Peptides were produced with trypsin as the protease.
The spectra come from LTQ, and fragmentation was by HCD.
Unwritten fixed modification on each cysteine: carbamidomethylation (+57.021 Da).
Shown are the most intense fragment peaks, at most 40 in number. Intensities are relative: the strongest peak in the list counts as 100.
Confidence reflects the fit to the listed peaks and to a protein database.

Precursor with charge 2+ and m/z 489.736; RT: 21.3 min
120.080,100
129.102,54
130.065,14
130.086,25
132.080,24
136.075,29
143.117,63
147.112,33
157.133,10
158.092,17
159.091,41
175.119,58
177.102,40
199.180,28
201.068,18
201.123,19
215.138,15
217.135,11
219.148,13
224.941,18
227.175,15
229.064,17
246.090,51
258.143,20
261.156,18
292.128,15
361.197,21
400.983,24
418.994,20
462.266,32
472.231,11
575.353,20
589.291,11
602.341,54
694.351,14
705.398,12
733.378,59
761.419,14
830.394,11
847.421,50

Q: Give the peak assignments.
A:
mz,ion
175.12,y1
361.20,y2
602.34,y4
733.38,y5
847.42,y6
246.09,b2
158.09,y1-NH3
472.23,y3-NH3
830.39,y6-NH3
229.06,b2-NH3
159.09,imm W

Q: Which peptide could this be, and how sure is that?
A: MNMIQWR [0.98]

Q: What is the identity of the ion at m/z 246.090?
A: The peak at m/z 246.090 belongs to b2, i.e. the first 2 residues (MN), charge 1+.

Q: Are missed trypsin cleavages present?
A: No.

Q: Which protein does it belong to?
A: MLP-like protein 168 (MLP168, Q9C7I3), residues 77 to 83; the same sequence is also encoded elsewhere (other genes: 4).